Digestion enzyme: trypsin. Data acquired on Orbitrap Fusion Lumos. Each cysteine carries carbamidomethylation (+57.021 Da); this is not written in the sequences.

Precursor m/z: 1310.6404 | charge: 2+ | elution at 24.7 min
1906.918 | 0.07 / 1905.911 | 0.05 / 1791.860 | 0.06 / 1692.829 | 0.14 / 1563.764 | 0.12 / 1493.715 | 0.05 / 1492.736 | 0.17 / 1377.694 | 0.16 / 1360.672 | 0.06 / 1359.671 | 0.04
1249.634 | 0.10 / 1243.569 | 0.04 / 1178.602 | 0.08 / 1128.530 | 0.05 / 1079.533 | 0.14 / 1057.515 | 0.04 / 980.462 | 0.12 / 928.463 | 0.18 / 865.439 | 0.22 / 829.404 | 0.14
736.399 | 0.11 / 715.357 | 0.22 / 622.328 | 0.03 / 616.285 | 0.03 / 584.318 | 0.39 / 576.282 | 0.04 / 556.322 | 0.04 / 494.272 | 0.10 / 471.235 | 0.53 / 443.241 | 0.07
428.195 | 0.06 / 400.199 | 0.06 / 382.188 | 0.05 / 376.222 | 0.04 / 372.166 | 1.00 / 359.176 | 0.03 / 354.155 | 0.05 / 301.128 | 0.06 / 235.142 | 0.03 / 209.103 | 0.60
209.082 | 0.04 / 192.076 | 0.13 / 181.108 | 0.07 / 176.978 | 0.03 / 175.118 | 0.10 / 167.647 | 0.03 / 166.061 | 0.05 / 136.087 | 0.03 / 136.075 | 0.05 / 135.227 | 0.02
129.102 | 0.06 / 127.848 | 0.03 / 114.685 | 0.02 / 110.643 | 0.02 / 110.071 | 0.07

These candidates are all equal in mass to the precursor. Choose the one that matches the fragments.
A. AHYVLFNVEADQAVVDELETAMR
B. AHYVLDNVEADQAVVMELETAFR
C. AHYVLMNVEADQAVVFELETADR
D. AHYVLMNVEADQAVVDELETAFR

Best fit: D
In terms of matched b and y ions, the counts are 5 for A, 8 for B, 21 for C and 24 for D.

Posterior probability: 0.99
Peak assignments:
* 110.07 = immonium H
* 136.08 = immonium Y
* 175.12 = y1
* 181.11 = a2
* 209.10 = b2
* 301.13 = int. HY
* 354.16 = b3-H2O
* 359.18 = int. LMN
* 372.17 = b3
* 376.22 = int. YVL
* 400.20 = int. HYV
* 443.24 = a4
* 471.24 = b4
* 494.27 = y4
* 556.32 = a5
* 584.32 = b5
* 715.36 = b6
* 736.40 = y6
* 829.40 = b7
* 865.44 = y7
* 928.46 = b8
* 980.46 = y8
* 1057.52 = b9
* 1079.53 = y9
* 1128.53 = b10
* 1178.60 = y10
* 1243.57 = b11
* 1249.63 = y11
* 1359.67 = y12-H2O
* 1360.67 = y12-NH3
* 1377.69 = y12
* 1492.74 = y13
* 1563.76 = y14
* 1692.83 = y15
* 1791.86 = y16
* 1905.91 = y17
* 1906.92 = y17 13C